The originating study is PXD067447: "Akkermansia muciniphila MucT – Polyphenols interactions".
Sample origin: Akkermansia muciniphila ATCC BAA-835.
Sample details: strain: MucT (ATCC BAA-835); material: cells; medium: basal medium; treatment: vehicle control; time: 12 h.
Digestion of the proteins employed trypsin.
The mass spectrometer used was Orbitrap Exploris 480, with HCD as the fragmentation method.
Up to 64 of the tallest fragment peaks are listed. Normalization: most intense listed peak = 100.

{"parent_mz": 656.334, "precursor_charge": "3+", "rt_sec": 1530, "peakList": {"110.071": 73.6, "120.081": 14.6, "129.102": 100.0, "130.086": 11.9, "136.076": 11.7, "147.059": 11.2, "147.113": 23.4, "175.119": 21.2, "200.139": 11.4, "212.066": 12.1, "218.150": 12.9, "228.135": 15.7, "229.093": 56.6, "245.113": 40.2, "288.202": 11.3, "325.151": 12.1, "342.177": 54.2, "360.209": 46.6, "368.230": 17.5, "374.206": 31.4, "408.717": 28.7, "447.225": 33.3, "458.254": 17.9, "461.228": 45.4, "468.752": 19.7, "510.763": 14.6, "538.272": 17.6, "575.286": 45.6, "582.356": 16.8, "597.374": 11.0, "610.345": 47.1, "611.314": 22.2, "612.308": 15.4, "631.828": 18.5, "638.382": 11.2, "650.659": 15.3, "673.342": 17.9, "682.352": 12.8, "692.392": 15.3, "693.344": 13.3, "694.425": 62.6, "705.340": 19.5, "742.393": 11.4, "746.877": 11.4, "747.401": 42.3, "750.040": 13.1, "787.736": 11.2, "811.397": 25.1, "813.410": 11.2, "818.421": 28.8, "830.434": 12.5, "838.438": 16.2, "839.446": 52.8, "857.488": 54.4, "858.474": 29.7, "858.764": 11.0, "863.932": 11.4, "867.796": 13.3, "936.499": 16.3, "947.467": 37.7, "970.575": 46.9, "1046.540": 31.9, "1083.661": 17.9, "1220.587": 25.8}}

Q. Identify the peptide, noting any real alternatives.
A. RGLPWHC[Propionamide]VELTEEQAK
P(correct): 0.90
Alternative assignments: nothing close

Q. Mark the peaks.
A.
147.113	y1
218.150	y2
705.340	y6
818.421	y7
947.467	y8
1046.540	y9
1220.587	y10
610.345	b5
747.401	b6
374.206	b6^2
461.228	b7^2
510.763	b8^2
575.286	b9^2
631.828	b10^2
682.352	b11^2
746.877	b12^2
811.397	b13^2
129.102	y1-H2O
130.086	y1-NH3
200.139	y2-H2O
673.342	b11-H2O^2
650.659	parent-NH3^3
110.071	imm. H

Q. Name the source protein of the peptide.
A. Saccharopine dehydrogenase (Amuc_0148, B2ULU8), residues 387 to 402.

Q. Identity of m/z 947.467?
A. That peak, m/z 947.467, is y8: the last 8 residues (ELTEEQAK), charge 1+.

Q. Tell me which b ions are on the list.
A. b5, b6, b7, b8, b9, b10, b11, b12 and b13.